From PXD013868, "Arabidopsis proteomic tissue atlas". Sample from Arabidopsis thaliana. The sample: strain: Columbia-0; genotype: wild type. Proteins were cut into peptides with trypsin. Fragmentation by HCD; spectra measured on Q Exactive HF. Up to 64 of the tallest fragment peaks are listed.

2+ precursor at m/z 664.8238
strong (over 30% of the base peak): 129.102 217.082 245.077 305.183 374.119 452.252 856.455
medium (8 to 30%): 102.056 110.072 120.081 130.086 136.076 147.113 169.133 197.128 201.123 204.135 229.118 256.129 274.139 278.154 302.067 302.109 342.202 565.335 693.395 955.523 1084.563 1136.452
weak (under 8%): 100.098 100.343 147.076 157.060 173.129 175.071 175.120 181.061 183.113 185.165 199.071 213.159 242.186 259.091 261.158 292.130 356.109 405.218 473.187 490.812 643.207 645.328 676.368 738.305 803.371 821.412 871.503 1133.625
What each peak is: {"y1": 147.113, "y2": 204.135, "y3": 305.183, "y4": 452.252, "y5": 565.335, "y6": 693.395, "y7": 856.455, "y8": 955.523, "y9": 1084.563, "b2": 245.077, "b3": 374.119, "b4": 473.187, "y1-H2O": 129.102, "y1-NH3": 130.086, "y6-NH3": 676.368, "b3-H2O": 356.109, "a2": 217.082, "EV-CO internal": 201.123, "EV internal": 229.118, "EE internal": 259.091, "LF internal": 261.158, "YQ internal": 292.130, "immonium E": 102.056, "immonium F": 120.081, "immonium Y": 136.076}
First choice: DEEVYQLFTGK, probability 99%
Modified residues: none | Molecular formula: C60H89N13O21 | Calculated monoisotopic mass: 1327.6296 Da | Precursor mass error: +2.6 ppm | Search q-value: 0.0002 | Order taken from the database: D1-E2